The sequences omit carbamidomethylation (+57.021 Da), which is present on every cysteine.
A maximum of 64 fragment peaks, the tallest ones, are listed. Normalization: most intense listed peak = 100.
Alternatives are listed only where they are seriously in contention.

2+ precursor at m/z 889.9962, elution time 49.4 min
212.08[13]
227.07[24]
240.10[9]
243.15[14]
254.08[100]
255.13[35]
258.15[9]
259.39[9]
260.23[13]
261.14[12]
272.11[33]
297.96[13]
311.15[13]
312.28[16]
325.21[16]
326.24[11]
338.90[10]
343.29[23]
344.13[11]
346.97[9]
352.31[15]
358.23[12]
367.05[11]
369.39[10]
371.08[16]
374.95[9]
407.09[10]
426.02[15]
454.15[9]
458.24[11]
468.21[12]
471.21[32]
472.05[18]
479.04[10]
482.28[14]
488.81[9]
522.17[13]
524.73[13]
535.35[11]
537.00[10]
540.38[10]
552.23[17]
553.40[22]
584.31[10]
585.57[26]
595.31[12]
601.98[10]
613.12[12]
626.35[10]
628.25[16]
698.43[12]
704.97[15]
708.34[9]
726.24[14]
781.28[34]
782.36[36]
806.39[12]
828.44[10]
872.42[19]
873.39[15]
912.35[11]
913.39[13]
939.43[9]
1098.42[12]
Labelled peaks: b(3)-H2O 254.08, y(2) 260.23, b(3) 272.11, b(4) 371.08, b(5) 468.21, y(4) 471.21, y(13) 2+ 704.97, y(7) 781.28, y(8) 912.35
Proposed sequence: GTLVPTINAMPVNPNIK
Reliability: 0.99
Formula: C79H135N21O23S
Precursor error: +1.0 ppm
Intensity explained: 26%
Cleavages seen: 7 of 16
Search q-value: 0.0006
Organism: Bacillus subtilis
Observed mass: 1777.978 Da

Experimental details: Sample: Bacillus subtilis subsp. subtilis NCIB 3610 = ATCC 6051 = DSM 10. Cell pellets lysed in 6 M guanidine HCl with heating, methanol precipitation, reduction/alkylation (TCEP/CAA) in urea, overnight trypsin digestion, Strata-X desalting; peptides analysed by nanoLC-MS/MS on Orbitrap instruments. Sample conditions: strain: NCIB 3610; material: pellicle biofilm cells; time: 32 h. Protease used: trypsin. The experiment used HCD for fragmentation. MS2 resolution: low (0.5 m/z tolerance).